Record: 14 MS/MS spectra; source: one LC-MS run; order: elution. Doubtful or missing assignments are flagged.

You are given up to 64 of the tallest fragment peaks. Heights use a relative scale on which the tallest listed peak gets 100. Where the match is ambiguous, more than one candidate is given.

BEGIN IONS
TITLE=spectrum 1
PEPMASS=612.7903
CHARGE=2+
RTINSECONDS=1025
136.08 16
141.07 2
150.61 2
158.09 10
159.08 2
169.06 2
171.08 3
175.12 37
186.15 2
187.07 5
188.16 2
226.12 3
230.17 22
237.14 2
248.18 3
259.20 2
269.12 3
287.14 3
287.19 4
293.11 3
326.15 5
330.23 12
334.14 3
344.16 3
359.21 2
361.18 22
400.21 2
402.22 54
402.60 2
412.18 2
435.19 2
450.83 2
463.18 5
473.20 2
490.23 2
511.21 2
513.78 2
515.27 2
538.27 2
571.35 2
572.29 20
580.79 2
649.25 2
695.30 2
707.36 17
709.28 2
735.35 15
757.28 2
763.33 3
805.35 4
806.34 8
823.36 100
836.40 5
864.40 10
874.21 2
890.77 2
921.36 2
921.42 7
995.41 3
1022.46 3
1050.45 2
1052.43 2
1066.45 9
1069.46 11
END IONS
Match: (+229.16)-GDP(+15.99)GYEGER (prob. 90%)
Theoretical neutral mass: 1223.5621 Da
Source protein: Collagen alpha-1(VI) chain (Col6a1, Q04857)
Location: 262-270
Observed mass: 1223.566 Da
Fragment assignments: immonium Y = 136.08, y1-NH3 = 158.09, int(EG-CO) = 159.08, int(EG-H2O) = 169.06, int(P(+15.99)G) = 171.08, y1 = 175.12, int(EG) = 187.07, whole tag = 230.17, a1 = 259.20, y2-NH3 = 287.14, b1 = 287.19, int(YE) = 293.11, int(P(+15.99)GY) = 334.14, y3-NH3 = 344.16, y3 = 361.18, b2 = 402.22, y7²⁺ = 412.18, int(P(+15.99)GYE) = 463.18, y4-NH3 = 473.20, y4 = 490.23, b3 = 515.27, b4 = 572.29, int(P(+15.99)GYEGE) = 649.25, a5 = 707.36, b5 = 735.35, y7-H2O = 805.35, y7-NH3 = 806.34, y7 = 823.36, a6 = 836.40, b6 = 864.40, y8-NH3 = 921.36, b7 = 921.42, a8 = 1022.46, b8 = 1050.45

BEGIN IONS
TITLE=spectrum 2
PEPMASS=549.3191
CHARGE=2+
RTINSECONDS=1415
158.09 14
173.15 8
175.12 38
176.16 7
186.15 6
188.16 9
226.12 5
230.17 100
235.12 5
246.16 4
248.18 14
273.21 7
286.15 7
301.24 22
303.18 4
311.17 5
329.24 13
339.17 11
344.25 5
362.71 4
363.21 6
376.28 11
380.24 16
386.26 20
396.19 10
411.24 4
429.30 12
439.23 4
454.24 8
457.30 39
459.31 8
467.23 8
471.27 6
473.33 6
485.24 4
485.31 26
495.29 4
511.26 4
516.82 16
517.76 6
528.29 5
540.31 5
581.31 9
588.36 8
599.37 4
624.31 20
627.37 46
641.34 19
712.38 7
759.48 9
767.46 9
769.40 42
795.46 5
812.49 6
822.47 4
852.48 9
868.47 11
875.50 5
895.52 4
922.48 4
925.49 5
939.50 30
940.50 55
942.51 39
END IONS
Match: (+229.16)-VGAP(+15.99)GPAGAR (prob. 90%)
Theoretical neutral mass: 1096.6192 Da
Source protein: Collagen alpha-2(I) chain (Col1a2, Q01149)
Location: 231-240
Observed mass: 1096.624 Da
Fragment assignments: y1-NH3 = 158.09, y1 = 175.12, int(GPA) = 226.12, whole tag = 230.17, y2 = 246.16, y3-NH3 = 286.15, a1 = 301.24, y3 = 303.18, b1 = 329.24, int(AP(+15.99)GP) = 339.17, b2 = 386.26, int(P(+15.99)GPAG) = 396.19, a3 = 429.30, y5-NH3 = 454.24, b3 = 457.30, int(P(+15.99)GPAGA) = 467.23, y5 = 471.27, y6-NH3 = 511.26, y6 = 528.29, precursor-H2O²⁺ = 540.31, a5 = 599.37, y7-NH3 = 624.31, b5 = 627.37, y7 = 641.34, y8 = 712.38, a7 = 767.46, y9 = 769.40, b7 = 795.46, b8 = 852.48

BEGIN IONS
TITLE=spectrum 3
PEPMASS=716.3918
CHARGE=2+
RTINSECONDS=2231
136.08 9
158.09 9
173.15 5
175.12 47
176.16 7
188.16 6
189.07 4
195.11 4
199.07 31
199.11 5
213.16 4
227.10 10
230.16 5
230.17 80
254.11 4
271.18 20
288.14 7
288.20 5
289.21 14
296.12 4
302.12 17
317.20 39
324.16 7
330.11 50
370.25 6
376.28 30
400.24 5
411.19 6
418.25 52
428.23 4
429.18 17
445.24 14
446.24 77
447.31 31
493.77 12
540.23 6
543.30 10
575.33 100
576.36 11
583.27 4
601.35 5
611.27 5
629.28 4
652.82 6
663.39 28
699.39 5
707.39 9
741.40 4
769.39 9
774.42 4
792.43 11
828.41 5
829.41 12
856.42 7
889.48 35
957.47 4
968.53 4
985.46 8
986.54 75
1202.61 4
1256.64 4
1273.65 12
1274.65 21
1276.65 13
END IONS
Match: (+229.16)-SEPPESEAK(+229.16) (prob. 99%)
Theoretical neutral mass: 1430.7659 Da
Source protein: Neural cell adhesion molecule 1 (Ncam1, P13595)
Location: 1084-1092
Observed mass: 1430.769 Da
Fragment assignments: int(PP) = 195.11, int(EP-CO) = 199.11, int(EP) = 227.10, whole tag = 230.17, a1 = 289.21, b1 = 317.20, int(EPP) = 324.16, y1 = 376.28, int(PPES) = 411.19, a2 = 418.25, b2-H2O = 428.23, y6²⁺ = 445.24, b2 = 446.24, y2 = 447.31, y7²⁺ = 493.77, int(PPESE) = 540.23, b3 = 543.30, y3 = 576.36, int(PPESEA) = 611.27, y4 = 663.39, precursor-H2O²⁺ = 707.39, a5 = 741.40, b5 = 769.39, y5-H2O = 774.42, y5 = 792.43, b6 = 856.42, y6 = 889.48, a7 = 957.47, y7-H2O = 968.53, b7 = 985.46, y7 = 986.54

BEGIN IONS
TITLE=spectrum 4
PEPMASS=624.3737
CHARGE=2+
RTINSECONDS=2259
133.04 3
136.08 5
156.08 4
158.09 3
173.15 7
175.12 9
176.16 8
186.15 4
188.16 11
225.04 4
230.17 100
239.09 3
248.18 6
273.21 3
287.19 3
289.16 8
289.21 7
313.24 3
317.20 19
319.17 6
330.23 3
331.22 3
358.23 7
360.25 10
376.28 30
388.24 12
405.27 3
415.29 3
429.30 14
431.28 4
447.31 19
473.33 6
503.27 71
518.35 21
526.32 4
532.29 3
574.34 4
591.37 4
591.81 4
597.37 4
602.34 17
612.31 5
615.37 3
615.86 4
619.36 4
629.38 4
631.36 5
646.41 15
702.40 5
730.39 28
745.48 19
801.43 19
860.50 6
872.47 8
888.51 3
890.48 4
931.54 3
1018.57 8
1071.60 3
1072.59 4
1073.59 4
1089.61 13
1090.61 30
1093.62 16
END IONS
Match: (+229.16)-SADVQAAK(+229.16) (prob. 99%)
Theoretical neutral mass: 1246.7287 Da
Source protein: Cytochrome b-c1 complex subunit 2, mitochondrial (Uqcrc2, Q9DB77)
Location: 368-375
Observed mass: 1246.733 Da
Termini: one end was not made by the enzyme
Fragment assignments: whole tag = 230.17, a1 = 289.21, b1 = 317.20, a2 = 360.25, y1 = 376.28, b2 = 388.24, y2-H2O = 429.30, y2 = 447.31, b3 = 503.27, y3 = 518.35, a4 = 574.34, b4 = 602.34, precursor-H2O²⁺ = 615.37, precursor-NH3²⁺ = 615.86, y4-NH3 = 629.38, y4 = 646.41, a5 = 702.40, b5 = 730.39, y5 = 745.48, b6 = 801.43, y6 = 860.50, b7 = 872.47, y7 = 931.54

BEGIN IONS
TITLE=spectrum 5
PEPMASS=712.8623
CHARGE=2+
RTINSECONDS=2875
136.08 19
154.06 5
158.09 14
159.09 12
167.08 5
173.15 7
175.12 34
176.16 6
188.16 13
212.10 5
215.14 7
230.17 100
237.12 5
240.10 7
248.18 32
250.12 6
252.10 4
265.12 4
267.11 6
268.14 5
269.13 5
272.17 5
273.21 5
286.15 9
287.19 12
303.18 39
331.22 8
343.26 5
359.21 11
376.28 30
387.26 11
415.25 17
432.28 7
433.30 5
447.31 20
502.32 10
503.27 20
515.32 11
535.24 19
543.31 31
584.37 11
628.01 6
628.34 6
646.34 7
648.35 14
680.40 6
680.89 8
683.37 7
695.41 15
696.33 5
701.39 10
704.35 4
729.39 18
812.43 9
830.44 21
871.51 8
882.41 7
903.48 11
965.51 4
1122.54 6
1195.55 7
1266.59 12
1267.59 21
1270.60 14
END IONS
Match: (+229.16)-GQQWTYEQR (prob. 99%)
Theoretical neutral mass: 1423.7047 Da
Observed mass: 1423.710 Da
Termini: one end was not made by the enzyme
Fragment assignments: immonium Y = 136.08, y1-NH3 = 158.09, immonium W = 159.09, y1 = 175.12, whole tag = 230.17, y2-NH3 = 286.15, b1 = 287.19, y2 = 303.18, a2 = 387.26, b2 = 415.25, a3 = 515.32, b3 = 543.31, y5 = 696.33, a4 = 701.39, precursor-NH3²⁺ = 704.35, b4 = 729.39, b5-H2O = 812.43, b5 = 830.44, y6 = 882.41, b7 = 1122.54

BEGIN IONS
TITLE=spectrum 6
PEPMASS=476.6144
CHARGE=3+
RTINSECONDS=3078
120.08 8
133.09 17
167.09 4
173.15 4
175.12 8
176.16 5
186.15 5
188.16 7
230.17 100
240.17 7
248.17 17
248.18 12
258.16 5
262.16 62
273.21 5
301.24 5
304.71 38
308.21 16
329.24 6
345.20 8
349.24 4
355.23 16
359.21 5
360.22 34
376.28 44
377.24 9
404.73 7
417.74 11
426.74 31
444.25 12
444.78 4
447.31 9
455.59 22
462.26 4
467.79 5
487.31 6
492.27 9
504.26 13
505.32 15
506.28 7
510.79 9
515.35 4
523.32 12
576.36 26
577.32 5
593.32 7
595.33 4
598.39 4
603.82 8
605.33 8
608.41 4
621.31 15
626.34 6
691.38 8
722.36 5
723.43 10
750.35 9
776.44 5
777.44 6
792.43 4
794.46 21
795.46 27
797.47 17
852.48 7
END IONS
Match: (+229.16)-VH(+57.02)LTDAEK(+229.16) (prob. 90%)
Theoretical neutral mass: 1426.8186 Da
Observed mass: 1426.821 Da
Fragment assignments: whole tag = 230.17, b2²⁺ = 262.16, a1 = 301.24, b1 = 329.24, b4-H2O²⁺ = 360.22, y1 = 376.28, b5-H2O²⁺ = 417.74, b5²⁺ = 426.74, y6-H2O²⁺ = 444.25, b6²⁺ = 462.26, y2-H2O = 487.31, y2 = 505.32, b2 = 523.32, y3 = 576.36, a3 = 608.41, y4 = 691.38, y5 = 792.43, b5 = 852.48

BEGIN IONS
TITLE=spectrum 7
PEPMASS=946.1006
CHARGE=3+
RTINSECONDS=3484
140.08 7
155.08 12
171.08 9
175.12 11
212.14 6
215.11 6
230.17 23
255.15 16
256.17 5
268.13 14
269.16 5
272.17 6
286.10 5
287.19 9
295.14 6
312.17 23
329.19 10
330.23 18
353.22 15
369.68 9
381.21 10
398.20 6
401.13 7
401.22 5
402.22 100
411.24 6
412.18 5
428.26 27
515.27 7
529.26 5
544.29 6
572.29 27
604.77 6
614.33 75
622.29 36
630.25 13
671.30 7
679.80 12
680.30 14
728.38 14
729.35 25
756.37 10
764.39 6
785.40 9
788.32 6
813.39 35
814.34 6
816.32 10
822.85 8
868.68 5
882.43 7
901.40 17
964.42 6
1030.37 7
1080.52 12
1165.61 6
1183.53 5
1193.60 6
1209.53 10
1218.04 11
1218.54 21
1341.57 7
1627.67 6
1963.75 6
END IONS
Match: unidentified
Observed mass: 2835.280 Da

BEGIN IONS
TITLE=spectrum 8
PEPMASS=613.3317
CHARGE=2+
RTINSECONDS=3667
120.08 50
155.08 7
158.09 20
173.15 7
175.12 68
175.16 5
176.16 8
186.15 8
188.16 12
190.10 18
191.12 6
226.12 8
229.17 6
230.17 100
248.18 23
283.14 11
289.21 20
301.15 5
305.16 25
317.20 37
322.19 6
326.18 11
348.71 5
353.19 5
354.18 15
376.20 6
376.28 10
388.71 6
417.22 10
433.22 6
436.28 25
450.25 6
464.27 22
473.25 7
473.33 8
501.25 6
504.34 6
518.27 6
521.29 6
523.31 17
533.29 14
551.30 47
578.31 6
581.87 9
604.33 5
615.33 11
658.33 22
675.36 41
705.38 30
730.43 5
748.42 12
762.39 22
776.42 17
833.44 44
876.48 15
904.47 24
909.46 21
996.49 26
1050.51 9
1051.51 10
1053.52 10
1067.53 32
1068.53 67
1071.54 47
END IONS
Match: (+229.16)-SFSPGAGAFR (prob. 99%)
Theoretical neutral mass: 1224.6454 Da
Source protein: DnaJ homolog subfamily B member 2 (Dnajb2, Q9QYI5)
Location: 156-165
Observed mass: 1224.649 Da
Termini: one end was not made by the enzyme
Fragment assignments: immonium F = 120.08, int(PG) = 155.08, y1-NH3 = 158.09, y1 = 175.12, int(PGA) = 226.12, whole tag = 230.17, int(PGAG) = 283.14, a1 = 289.21, y2-NH3 = 305.16, b1 = 317.20, y2 = 322.19, int(PGAGA) = 354.18, y3-NH3 = 376.20, y4-NH3 = 433.22, a2 = 436.28, y4 = 450.25, b2 = 464.27, int(PGAGAF) = 501.25, y5 = 521.29, a3 = 523.31, b3-H2O = 533.29, b3 = 551.30, y6 = 578.31, precursor-H2O²⁺ = 604.33, y7-NH3 = 658.33, y7 = 675.36, b5 = 705.38, a6 = 748.42, y8 = 762.39, b6 = 776.42, b7 = 833.44, a8 = 876.48, b8 = 904.47, y9 = 909.46

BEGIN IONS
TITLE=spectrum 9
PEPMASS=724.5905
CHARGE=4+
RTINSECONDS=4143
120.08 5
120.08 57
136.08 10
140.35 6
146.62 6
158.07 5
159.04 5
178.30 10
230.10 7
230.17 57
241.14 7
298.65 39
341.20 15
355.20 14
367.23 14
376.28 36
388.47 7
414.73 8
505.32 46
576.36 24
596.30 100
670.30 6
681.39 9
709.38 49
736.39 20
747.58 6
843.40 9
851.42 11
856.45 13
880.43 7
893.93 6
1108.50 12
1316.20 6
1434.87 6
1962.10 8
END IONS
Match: (+229.16)-HGGDLFAENENRDTPC(+57.02)DC(+57.02)AEK(+229.16) picked at isotope +2 (prob. 90%)
Theoretical neutral mass: 2892.3173 Da
Source protein: Ankyrin repeat and IBR domain-containing protein 1 (Ankib1, Q6ZPS6)
Location: 168-188
Observed mass: 2894.333 Da (M+2 peak)
Fragment assignments: immonium F = 120.08, whole tag = 230.17, b3²⁺ = 241.14, b4²⁺ = 298.65, b5²⁺ = 355.20, b1 = 367.23, y1 = 376.28, y2 = 505.32, y3 = 576.36, b4 = 596.30, a5 = 681.39, b5 = 709.38, y4 = 736.39, y5 = 851.42, b6 = 856.45, y7 = 1108.50

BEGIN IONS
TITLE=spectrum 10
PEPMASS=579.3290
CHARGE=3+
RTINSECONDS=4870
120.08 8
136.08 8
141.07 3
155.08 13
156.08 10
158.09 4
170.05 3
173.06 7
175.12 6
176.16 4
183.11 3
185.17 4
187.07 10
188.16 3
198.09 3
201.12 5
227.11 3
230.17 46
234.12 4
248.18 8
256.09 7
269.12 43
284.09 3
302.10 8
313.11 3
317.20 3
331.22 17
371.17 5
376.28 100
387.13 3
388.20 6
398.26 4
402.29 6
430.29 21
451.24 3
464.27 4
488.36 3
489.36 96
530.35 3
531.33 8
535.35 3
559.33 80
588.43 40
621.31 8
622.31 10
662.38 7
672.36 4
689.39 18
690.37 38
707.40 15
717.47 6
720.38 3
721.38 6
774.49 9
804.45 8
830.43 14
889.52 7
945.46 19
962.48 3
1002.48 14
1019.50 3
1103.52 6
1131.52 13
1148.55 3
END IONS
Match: (+229.16)-TVEMR(+0.98)DGEVIK(+229.16) (prob. 90%)
Theoretical neutral mass: 1734.9592 Da
Source protein: Glial fibrillary acidic protein (Gfap, P03995)
Location: 409-419
Observed mass: 1734.965 Da
Fragment assignments: int(DG) = 173.06, int(GE) = 187.07, whole tag = 230.17, int(DGE-H2O) = 284.09, int(DGE) = 302.10, b1 = 331.22, y1 = 376.28, a2 = 402.29, b2 = 430.29, y2 = 489.36, a3 = 531.33, b3 = 559.33, y3 = 588.43, a4 = 662.38, b4-H2O = 672.36, b4 = 690.37, y4 = 717.47, y5 = 774.49, b5-NH3 = 830.43, y6 = 889.52, b6-NH3 = 945.46, b6 = 962.48, b7-NH3 = 1002.48, b7 = 1019.50, b8-NH3 = 1131.52, b8 = 1148.55

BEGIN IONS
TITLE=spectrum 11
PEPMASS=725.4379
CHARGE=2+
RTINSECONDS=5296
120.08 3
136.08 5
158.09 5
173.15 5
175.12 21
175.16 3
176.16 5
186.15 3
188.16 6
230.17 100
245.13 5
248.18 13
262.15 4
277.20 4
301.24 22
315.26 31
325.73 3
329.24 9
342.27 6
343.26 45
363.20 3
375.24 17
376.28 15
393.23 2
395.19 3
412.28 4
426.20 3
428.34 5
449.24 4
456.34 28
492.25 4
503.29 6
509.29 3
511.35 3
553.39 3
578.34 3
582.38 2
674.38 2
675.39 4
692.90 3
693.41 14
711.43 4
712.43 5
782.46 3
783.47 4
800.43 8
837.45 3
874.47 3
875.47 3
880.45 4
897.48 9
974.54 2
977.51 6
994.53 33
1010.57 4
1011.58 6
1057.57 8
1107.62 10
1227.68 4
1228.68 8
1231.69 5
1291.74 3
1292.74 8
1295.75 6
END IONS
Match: (+229.16)-ILPPPAEQLSR (prob. 99%)
Theoretical neutral mass: 1448.8554 Da
Observed mass: 1448.861 Da
Termini: one end was not made by the enzyme
Fragment assignments: y1-NH3 = 158.09, y1 = 175.12, whole tag = 230.17, y2-NH3 = 245.13, y2 = 262.15, a1 = 315.26, b1 = 343.26, int(PPPA) = 363.20, y3 = 375.24, int(PPAE) = 395.19, int(PAEQ) = 426.20, a2 = 428.34, y8²⁺ = 449.24, b2 = 456.34, int(PPPAE) = 492.25, y4 = 503.29, b3 = 553.39, y7 = 800.43, y8-NH3 = 880.45, y8 = 897.48, y9-NH3 = 977.51, y9 = 994.53, y10 = 1107.62

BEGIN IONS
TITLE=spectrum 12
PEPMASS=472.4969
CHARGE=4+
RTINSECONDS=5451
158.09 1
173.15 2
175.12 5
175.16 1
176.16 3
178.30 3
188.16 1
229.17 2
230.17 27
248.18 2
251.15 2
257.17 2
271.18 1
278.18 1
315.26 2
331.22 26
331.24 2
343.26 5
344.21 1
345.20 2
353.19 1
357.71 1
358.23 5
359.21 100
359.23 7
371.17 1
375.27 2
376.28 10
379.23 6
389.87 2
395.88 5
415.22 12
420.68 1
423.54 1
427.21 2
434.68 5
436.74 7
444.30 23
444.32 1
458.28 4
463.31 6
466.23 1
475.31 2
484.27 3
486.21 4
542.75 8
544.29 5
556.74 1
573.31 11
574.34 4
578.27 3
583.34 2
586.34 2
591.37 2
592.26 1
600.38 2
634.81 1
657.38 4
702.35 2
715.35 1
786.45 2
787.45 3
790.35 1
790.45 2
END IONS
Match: (+229.16)-EVDEQMLAIQSK(+229.16) + a calcium ion in place of two protons (+37.947 Da) (site open) (prob. 90%)
Source protein: Tubulin beta-3 chain (Tubb3, Q9ERD7)
Location: 325-336
Observed mass: 1885.958 Da
Fragment assignments: whole tag = 230.17, a1 = 331.22, y4-NH3²⁺ = 344.21, b1 = 359.21, y1 = 376.28, b2 = 458.28, y2 = 463.31, b3 = 573.31, y8²⁺ = 574.34, y3 = 591.37, y10²⁺ = 715.35

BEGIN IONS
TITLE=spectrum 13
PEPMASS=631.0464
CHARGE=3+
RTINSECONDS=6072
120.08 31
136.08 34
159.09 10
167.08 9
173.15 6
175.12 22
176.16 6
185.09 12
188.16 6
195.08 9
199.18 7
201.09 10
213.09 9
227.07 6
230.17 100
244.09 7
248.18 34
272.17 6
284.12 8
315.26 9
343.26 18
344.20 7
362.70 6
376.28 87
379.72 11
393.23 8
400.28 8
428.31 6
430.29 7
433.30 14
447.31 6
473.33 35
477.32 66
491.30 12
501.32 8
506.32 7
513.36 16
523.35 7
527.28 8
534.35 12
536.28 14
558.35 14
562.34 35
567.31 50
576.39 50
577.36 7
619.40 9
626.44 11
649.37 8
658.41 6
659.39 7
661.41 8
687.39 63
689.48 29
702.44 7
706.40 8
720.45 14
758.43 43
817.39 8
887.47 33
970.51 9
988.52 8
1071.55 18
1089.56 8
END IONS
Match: (+229.16)-LSAGEAETTLLVTK(+229.16) (prob. 99%)
Theoretical neutral mass: 1890.1079 Da
Source protein: GATOR2 complex protein MIOS (Mios, Q8VE19)
Location: 163-176
Observed mass: 1890.117 Da
Fragment assignments: int(EA) = 201.09, whole tag = 230.17, a1 = 315.26, b1 = 343.26, y1 = 376.28, b2 = 430.29, a3 = 473.33, y2 = 477.32, b3 = 501.32, b4 = 558.35, y3 = 576.39, a5 = 659.39, b5 = 687.39, y4 = 689.48, b6 = 758.43, b7 = 887.47, b8-H2O = 970.51, b8 = 988.52, b9-H2O = 1071.55, b9 = 1089.56

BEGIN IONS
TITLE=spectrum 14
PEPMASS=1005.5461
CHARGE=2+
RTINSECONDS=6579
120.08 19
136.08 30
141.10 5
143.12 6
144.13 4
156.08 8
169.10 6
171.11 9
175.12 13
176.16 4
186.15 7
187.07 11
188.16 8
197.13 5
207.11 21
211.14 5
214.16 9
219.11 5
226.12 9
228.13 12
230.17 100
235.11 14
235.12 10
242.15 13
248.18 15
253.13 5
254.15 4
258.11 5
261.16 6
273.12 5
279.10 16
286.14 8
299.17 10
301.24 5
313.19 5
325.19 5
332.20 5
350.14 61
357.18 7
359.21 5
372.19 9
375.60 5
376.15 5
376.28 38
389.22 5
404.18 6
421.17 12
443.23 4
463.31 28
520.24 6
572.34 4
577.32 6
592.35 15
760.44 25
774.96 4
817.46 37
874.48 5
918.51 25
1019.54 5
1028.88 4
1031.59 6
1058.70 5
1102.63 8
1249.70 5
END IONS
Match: AYDAVQLFALTGPAESK(+229.16) (prob. 99%)
Theoretical neutral mass: 2009.0672 Da
Source protein: Guanine nucleotide-binding protein G(z) subunit alpha (Gnaz, O70443)
Location: 101-117
Observed mass: 2009.078 Da
Fragment assignments: immonium F = 120.08, immonium Y = 136.08, int(PA-CO) = 141.10, int(AV-CO) = 143.12, int(PA) = 169.10, int(AV) = 171.11, int(DA) = 187.07, a2 = 207.11, int(QL-CO) = 214.16, int(FA) = 219.11, int(GPA) = 226.12, int(VQ) = 228.13, whole tag = 230.17, b2 = 235.11, int(QL) = 242.15, int(LF) = 261.16, int(YD) = 279.10, int(DAV) = 286.14, int(AVQ) = 299.17, int(LFA) = 332.20, b3 = 350.14, y1 = 376.28, int(QLF) = 389.22, b4 = 421.17, y2 = 463.31, b5 = 520.24, y3 = 592.35, y5 = 760.44, y6 = 817.46, y7 = 918.51, y8 = 1031.59, y9 = 1102.63, y10 = 1249.70

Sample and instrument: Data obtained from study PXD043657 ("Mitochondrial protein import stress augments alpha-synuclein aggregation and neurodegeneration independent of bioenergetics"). Sample origin: Mus musculus. Experimental condition: material: spinal cord, Triton X-100 insoluble fraction; extract: 0.5% Triton X-100 insoluble fraction. Peptides were produced with trypsin as the protease. Which instrument? Orbitrap Fusion Lumos.